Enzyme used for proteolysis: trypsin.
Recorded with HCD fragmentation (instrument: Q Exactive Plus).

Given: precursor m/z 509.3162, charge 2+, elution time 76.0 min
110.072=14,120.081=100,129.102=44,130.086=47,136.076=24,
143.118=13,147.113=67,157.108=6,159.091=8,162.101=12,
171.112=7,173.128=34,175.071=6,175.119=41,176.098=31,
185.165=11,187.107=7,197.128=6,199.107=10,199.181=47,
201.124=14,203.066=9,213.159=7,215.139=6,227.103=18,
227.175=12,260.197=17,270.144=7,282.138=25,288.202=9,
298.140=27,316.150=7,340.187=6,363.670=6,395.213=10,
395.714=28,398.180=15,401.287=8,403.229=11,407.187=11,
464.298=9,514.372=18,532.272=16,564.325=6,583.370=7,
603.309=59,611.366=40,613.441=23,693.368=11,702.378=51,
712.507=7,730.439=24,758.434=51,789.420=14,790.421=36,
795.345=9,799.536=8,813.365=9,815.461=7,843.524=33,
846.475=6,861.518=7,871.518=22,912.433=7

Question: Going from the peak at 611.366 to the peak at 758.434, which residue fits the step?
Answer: Gap of 147.068 observed, consistent with residue mass 147.068 for phenylalanine (F).

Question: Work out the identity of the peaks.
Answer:
147.113,y1
260.197,y2
861.518,y7
464.298,b4
611.366,b5
758.434,b6
871.518,b7
129.102,y1-H2O
130.086,y1-NH3
583.370,a5
730.439,a6
843.524,a7
120.081,Imm-F

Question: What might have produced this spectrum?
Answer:
- RPPLFFLK, 99%